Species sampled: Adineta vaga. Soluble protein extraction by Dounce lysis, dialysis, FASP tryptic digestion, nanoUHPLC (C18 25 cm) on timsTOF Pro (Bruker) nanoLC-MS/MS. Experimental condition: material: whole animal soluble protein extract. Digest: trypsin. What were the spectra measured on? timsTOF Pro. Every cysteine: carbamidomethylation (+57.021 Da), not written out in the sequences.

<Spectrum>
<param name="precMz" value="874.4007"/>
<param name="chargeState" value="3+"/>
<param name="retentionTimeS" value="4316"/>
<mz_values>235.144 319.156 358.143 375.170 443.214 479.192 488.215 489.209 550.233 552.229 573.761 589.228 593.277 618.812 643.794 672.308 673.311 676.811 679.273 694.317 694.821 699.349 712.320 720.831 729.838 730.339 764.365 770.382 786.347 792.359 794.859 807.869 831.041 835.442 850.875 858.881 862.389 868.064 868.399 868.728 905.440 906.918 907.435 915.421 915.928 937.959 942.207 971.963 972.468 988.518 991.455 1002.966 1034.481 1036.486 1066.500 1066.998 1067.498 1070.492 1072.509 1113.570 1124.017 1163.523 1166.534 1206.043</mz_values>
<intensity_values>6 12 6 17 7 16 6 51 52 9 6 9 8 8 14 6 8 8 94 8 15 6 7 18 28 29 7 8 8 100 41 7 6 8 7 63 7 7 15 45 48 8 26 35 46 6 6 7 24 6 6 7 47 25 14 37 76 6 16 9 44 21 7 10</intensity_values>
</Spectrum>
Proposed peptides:
- NPYNPIAHYDTTAEEILEACN[Deamidated]GK: 0.65
- NPYNPIAHYDTTAEEIIEACN[Deamidated]GK: 0.25
Observed mass: 2620.180 Da
Marked peaks under the best match: y3 (319.156), b3-NH3 (358.143), b3 (375.170), int. AEEI (443.214), y4 (479.192), b4 (489.209), y5 (550.233), y10-NH3++ (573.761), b10++ (593.277), b11++ (643.794), y6 (679.273), b12++ (694.317), b6 (699.349), b13-H2O++ (720.831), b13++ (729.838), b13++ M+1 (730.339), b7 (770.382), y7 (792.359), b15++ (858.881), prec-H2O+++ (868.399), prec-NH3+++ (868.728), y8 (905.440), b16-NH3++ (906.918), b8 (907.435), b16++ (915.421), b16++ M+1 (915.928), b17++ (971.963), y9 (1034.481), b18++ (1036.486), y19++ (1066.998), y19++ M+1 (1067.498), b9 (1070.492), y20++ (1124.017), y10 (1163.523)